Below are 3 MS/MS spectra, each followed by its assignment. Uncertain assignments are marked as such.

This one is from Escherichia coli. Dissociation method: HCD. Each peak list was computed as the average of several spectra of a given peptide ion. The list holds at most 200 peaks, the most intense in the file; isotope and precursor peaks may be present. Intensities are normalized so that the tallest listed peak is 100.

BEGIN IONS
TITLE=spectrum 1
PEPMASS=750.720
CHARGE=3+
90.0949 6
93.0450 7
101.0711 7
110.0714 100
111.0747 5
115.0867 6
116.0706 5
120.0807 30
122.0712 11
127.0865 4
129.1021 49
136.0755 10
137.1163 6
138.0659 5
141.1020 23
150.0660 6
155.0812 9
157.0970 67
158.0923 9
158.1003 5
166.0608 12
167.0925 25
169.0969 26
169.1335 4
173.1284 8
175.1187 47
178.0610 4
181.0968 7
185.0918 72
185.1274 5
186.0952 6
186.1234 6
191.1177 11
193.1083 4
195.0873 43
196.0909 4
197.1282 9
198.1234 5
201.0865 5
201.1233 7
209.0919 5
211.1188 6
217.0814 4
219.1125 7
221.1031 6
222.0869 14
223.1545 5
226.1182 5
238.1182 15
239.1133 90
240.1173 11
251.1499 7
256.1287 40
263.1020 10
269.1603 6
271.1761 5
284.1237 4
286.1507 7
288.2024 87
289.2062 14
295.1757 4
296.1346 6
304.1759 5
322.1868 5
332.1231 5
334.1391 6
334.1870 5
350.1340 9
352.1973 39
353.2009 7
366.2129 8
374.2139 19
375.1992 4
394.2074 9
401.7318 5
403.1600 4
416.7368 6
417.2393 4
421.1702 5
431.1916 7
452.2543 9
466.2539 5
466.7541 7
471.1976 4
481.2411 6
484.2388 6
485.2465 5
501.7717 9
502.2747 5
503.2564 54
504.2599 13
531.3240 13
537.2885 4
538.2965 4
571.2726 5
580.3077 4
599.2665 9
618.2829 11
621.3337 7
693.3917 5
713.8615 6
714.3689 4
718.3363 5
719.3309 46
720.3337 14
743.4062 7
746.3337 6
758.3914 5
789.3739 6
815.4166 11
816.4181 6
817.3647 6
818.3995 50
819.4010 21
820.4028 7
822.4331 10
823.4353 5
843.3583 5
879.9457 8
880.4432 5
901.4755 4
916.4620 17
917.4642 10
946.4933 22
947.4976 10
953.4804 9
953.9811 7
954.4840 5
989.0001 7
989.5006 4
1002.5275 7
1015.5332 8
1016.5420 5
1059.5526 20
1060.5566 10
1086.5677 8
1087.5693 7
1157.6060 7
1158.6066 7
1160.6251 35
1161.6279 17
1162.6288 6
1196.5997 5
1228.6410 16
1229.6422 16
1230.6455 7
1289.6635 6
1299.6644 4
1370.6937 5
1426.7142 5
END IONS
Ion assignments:
y1	175.12
y2	288.20
y5	621.33
y6	758.39
y7	815.42
y8	916.46
y9	1015.53
y10	1086.57
y11	1157.61
y12	1228.64
b2	239.11
b3	352.20
b5	538.30
y1-NH3	158.09
y2-NH3	271.18
b2-H2O	221.10
b3-H2O	334.19
b18-H2O^2	879.95
a2	211.12
int SPA-H2O	238.12
int SPA	256.13
int TGH	296.13
int FAD	334.14
int HFAD	471.20
immonium H	110.07
immonium F	120.08
immonium H isotope	111.07
b2 isotope	240.12
y2 isotope	289.21
b3 isotope	353.20
y7 isotope	816.42
b18-H2O^2 isotope	880.44
y8 isotope	917.46
y9 isotope	1016.54
y10 isotope	1087.57
y11 isotope	1158.61
y12 isotope	1229.64
y12 2nd isotope	1230.65
Peptide: THLVSPAM(carb)AAAAAVTGHFADIR - 99%
Bond coverage: 13 of 21; Protein's organism: Escherichia coli

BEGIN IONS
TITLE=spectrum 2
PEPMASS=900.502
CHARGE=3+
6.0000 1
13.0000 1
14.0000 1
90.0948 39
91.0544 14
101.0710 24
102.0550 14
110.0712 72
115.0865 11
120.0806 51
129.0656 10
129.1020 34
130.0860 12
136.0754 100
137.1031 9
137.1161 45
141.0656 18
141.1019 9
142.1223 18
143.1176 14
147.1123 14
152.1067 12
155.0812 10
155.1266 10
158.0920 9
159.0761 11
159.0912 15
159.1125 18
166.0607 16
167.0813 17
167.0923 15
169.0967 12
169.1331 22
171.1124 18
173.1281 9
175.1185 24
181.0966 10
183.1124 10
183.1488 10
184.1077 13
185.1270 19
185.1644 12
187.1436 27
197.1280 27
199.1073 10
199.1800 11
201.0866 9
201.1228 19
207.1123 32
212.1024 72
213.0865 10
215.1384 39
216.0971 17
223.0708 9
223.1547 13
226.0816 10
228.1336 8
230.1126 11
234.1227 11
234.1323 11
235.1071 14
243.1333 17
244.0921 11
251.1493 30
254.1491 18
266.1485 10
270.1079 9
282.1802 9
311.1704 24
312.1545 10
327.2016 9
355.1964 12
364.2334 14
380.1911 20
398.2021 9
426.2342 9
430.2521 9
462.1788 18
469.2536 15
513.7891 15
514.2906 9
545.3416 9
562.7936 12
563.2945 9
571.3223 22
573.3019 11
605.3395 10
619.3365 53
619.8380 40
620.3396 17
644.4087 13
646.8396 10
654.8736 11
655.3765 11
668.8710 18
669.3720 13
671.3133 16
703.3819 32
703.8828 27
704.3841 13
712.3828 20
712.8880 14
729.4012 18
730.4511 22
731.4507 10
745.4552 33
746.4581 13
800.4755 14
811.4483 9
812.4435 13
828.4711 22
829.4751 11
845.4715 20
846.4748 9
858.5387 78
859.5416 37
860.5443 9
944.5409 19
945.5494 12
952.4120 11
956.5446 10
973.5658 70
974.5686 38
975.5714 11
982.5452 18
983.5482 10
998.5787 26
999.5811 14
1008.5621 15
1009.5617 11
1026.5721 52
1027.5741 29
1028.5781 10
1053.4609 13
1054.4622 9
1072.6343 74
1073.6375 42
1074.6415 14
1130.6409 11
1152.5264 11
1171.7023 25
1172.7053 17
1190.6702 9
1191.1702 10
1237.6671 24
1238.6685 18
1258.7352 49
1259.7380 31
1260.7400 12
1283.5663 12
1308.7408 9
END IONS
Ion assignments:
y1	147.11
y4	545.34
y5	644.41
y6	745.46
y7	858.54
y9	1072.63
y10	1171.70
y11	1258.74
b2	215.14
y1-H2O	129.10
y1-NH3	130.09
y8-NH3	956.54
b2-H2O	197.13
b3-H2O	254.15
b13-H2O^2	712.38
a2	187.14
int PNV	311.17
int VPT(cam)	355.20
int PNVS	398.20
immonium E	102.06
immonium F	120.08
b13-H2O^2 isotope	712.89
y6 isotope	746.46
y7 isotope	859.54
y7 2nd isotope	860.54
y9 isotope	1073.64
y9 2nd isotope	1074.64
y10 isotope	1172.71
y11 isotope	1259.74
y11 2nd isotope	1260.74
Peptide: LTGMAFRVPT(cam)PNVSVVDLTVRLEK - 90%
Bond coverage: 9 of 23; Protein's organism: Escherichia coli

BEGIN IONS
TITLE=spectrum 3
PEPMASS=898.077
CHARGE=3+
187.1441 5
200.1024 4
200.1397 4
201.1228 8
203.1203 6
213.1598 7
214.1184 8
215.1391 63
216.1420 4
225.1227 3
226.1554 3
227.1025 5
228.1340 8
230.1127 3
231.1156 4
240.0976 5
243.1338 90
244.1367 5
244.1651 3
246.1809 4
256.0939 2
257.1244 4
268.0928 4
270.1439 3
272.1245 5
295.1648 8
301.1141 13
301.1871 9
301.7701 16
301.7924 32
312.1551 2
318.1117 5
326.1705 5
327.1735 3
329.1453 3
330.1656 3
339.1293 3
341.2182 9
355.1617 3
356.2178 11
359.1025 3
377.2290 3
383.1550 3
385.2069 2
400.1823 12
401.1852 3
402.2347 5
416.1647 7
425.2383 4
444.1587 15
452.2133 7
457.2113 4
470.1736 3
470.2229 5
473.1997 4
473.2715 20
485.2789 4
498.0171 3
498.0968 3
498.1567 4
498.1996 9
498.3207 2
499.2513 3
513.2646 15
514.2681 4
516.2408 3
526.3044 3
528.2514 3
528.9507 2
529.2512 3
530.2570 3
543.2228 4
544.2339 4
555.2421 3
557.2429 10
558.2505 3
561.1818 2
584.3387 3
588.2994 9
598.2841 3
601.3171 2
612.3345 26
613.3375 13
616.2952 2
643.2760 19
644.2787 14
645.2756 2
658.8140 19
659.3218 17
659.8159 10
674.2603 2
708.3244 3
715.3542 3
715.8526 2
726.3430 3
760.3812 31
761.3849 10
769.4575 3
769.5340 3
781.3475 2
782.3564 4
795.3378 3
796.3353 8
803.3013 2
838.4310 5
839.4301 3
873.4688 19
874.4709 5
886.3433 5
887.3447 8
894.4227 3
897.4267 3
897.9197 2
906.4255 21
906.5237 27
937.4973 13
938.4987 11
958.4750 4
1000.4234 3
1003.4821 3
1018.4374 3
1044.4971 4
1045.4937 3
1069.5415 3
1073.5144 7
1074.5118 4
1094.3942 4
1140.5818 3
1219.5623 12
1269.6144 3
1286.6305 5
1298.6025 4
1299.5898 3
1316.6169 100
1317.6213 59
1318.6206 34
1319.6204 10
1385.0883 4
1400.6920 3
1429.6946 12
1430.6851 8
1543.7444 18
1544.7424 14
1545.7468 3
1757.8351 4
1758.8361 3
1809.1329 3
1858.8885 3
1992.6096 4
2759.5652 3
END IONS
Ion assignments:
y2	244.17
y3	301.19
y4	402.23
y5	473.27
y6	588.30
b2	243.13
b3	356.22
b6	601.32
b9	958.48
b10	1073.51
b12	1286.63
y2-H2O	226.16
y4-NH3	385.21
y5-H2O^2	228.13
b2-H2O	225.12
b4-H2O	425.24
a2	215.14
int ATG	230.11
int ELS-H2O	312.16
int DVN	329.15
int ELS	330.17
int QQTD	473.20
a2 isotope	216.14
b2 isotope	244.14
b10 isotope	1074.51
Peptide: IELSSAQQTDVNLPY(ph)IT(ph)ADATGPK - 30% / IELSS(ph)AQQT(ph)DVNLPYITADATGPK - 15% / IELS(ph)S(ph)AQQTDVNLPYITADATGPK - 10% / IELSSAQQT(ph)DVNLPY(ph)ITADATGPK - 10% / none of these - 35%
Localization is not certain.